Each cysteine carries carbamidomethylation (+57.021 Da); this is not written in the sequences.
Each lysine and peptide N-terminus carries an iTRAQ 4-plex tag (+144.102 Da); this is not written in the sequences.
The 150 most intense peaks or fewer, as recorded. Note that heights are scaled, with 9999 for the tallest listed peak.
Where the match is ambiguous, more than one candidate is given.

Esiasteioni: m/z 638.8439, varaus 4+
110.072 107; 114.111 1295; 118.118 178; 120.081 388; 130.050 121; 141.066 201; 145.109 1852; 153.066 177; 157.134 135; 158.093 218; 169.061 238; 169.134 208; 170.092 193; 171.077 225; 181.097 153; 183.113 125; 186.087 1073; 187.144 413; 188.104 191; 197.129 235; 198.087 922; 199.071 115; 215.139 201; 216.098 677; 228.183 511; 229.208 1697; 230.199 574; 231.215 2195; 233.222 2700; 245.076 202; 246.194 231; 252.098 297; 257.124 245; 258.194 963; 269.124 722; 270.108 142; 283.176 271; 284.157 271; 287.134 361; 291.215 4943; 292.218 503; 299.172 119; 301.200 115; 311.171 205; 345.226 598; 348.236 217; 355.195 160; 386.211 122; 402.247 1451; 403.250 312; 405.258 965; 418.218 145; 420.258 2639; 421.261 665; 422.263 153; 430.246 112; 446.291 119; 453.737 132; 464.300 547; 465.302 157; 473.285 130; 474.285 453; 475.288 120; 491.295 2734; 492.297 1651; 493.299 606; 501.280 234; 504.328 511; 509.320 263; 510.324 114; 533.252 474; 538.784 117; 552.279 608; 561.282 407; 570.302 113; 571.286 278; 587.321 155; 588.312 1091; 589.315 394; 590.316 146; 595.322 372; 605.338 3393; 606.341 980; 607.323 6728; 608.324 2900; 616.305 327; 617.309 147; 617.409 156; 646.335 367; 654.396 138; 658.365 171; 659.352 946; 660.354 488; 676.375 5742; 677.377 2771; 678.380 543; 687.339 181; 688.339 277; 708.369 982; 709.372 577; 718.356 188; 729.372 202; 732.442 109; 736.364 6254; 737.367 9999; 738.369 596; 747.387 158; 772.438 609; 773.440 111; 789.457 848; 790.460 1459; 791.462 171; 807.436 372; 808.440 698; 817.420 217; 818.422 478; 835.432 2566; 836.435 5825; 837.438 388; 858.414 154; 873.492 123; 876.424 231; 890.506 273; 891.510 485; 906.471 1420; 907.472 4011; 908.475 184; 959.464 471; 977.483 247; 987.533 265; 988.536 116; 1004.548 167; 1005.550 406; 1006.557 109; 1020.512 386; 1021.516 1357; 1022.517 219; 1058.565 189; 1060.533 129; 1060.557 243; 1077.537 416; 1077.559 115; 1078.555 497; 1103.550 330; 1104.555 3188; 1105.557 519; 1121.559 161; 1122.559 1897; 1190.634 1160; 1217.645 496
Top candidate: MQELTETFQIDGTPTVIVGGK, 0.90
Formula: C107[13C]6H186N26[15N]2O36S; Precursor mass error: +0.7 ppm; Intensity explained: 10%; Bonds covered: 10 of 20; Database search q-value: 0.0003; Measured neutral mass: 2551.346 Da; Order not shown by the fragments: M1-E3, F8-V16
Annotation:
reporter	114.111
imm(F)	120.081
cleaved tag	145.109
y1	291.215
y1 isotope	292.218
y2	348.236
y3	405.258
y4	504.328
b3	533.252
y5	617.409
b4	646.335
b5-H2O	729.372
b5	747.387
b6-H2O	858.414
b6	876.424
b7-H2O	959.464
b7	977.483
Probable second peptide in the scan: ISFDEVANTLANAEK [z=3] - b2 345.226, y2 420.258, y3 491.295, b3 492.297, y4 605.338, b4 607.323, y5 676.375, b5 736.364, y6 789.457, b6 835.432, y7 890.506, b7 906.471, y8 1004.548, b8 1020.512, b9 1121.559

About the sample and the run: The sample was taken from Neisseria gonorrhoeae. Sample conditions: material: cells; medium: GC agar; time: 20 h growth; extract: whole-cell lysate, tryptic peptides; itraq channels: reference strain ATCC 49226 (114) and three cephalosporin-resistant clinical isolates (115, 116, 117). enzyme=trypsin. The measurements were made on Q Exactive.